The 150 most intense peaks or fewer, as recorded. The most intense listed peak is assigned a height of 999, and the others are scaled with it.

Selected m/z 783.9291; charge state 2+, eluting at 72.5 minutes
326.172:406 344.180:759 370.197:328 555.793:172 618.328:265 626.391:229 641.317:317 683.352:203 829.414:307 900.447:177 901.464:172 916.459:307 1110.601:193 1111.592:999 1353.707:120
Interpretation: TLELPLAFYSEKR
Est. probability: 0.90
PTMs: none | Matched intensity: 41% | Bond coverage: 4 of 12 | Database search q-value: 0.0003
Peak assignments:
y6 829.414
y7 900.447
y9 1110.601
y9(2+) 555.793
b3 344.180
b3-H2O 326.172

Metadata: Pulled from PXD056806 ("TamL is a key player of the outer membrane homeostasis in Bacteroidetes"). In terms of species, the sample is from Flavobacterium johnsoniae. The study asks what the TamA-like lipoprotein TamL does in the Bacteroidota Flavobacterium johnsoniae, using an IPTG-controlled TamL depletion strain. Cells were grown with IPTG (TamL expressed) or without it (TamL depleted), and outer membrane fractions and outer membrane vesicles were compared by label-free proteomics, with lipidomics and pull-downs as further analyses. Sample conditions: medium: CYE medium. Peptides were generated by digestion with trypsin. Spectrometer: timsTOF Pro.